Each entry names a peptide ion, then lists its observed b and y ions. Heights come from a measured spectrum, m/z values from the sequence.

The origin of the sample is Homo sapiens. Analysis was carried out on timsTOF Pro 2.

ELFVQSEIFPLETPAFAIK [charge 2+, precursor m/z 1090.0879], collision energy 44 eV
390.20/100 [b3]
478.30/42 [y4]
489.27/40 [b4]
617.33/39 [b5]
646.39/37 [y6]
704.36/25 [b6]
747.44/57 [y7]
833.40/26 [b7]
876.48/8 [y8]
946.49/43 [b8]
989.57/45 [y9]
1086.62/51 [y10]
1093.56/30 [b9]
1190.61/16 [b10]
1233.69/51 [y11]
1303.69/30 [b11]
1346.77/21 [y12]
1475.81/21 [y13]

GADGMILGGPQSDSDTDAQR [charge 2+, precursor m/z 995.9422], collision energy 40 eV
301.11/10 [b4]
374.21/57 [y3]
432.15/100 [b5]
489.24/51 [y4]
545.24/30 [b6]
590.29/61 [y5]
658.32/69 [b7]
705.32/76 [y6]
715.34/71 [b8]
772.37/34 [b9]
792.35/46 [y7]
869.42/39 [b10]
907.38/52 [y8]
994.41/66 [y9]
997.48/94 [b11]
1219.52/25 [y11]
1276.54/21 [y12]
1333.56/46 [y13]
1446.65/22 [y14]

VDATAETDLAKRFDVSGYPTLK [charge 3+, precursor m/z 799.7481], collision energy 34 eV
286.14/73 [b3]
387.19/35 [b4]
458.22/65 [b5]
458.30/44 [y4]
587.27/57 [b6]
636.33/62 [b12^2+]
641.84/63 [y11^2+]
688.31/60 [b7]
765.41/94 [y7]
767.38/83 [b14^2+]
797.95/51 [y14^2+]
855.46/49 [y15^2+]
860.43/83 [b16^2+]
864.48/56 [y8]
905.99/66 [y16^2+]
916.43/76 [b9]
970.51/76 [y17^2+]
1006.03/74 [y18^2+]
1069.52/63 [b20^2+]
1092.07/68 [y20^2+]
1126.07/100 [b21^2+]
1126.58/16 [y10]

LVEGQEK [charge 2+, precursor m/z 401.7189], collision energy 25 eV
213.16/37 [b2]
276.16/37 [y2]
342.20/36 [b3]
404.21/30 [y3]
461.24/64 [y4]
590.28/100 [y5]
689.35/40 [y6]

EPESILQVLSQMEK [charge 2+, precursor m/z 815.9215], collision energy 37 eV
276.16/16 [y2]
356.15/4 [b3]
407.20/59 [y3]
443.18/24 [b4]
535.25/24 [y4]
556.26/50 [b5]
622.29/79 [y5]
669.35/32 [b6]
735.37/76 [y6]
797.40/20 [b7]
834.44/85 [y7]
896.47/22 [b8]
962.50/46 [y8]
1009.56/7 [b9]
1075.58/100 [y9]
1188.67/6 [y10]
1275.70/6 [y11]
1404.74/9 [y12]
1484.73/11 [b13]

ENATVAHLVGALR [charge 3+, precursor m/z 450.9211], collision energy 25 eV
244.09/74 [b2]
315.13/50 [b3]
383.24/65 [y7^2+]
416.18/19 [b4]
416.26/58 [y4]
418.76/69 [y8^2+]
468.29/79 [y9^2+]
515.33/37 [y5]
518.82/100 [y10^2+]
554.34/30 [y11^2+]
611.36/86 [y12^2+]
628.41/84 [y6]
765.47/36 [y7]
836.51/48 [y8]
935.58/37 [y9]

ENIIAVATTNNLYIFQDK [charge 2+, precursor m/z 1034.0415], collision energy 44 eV
244.09/23 [b2]
262.14/20 [y2]
357.18/32 [b3]
390.20/51 [y3]
470.26/48 [b4]
537.27/100 [y4]
541.30/43 [b5]
640.37/43 [b6]
650.35/34 [y5]
711.40/26 [b7]
812.45/24 [b8]
813.41/13 [y6]
913.50/10 [b9]
926.50/21 [y7]
1027.54/10 [b10]
1040.54/18 [y8]
1141.58/14 [b11]
1154.58/17 [y9]
1254.67/13 [b12]
1255.63/13 [y10]
1356.68/16 [y11]
1417.73/23 [b13]
1427.72/22 [y12]
1526.78/23 [y13]
1530.82/18 [b14]
1597.82/12 [y14]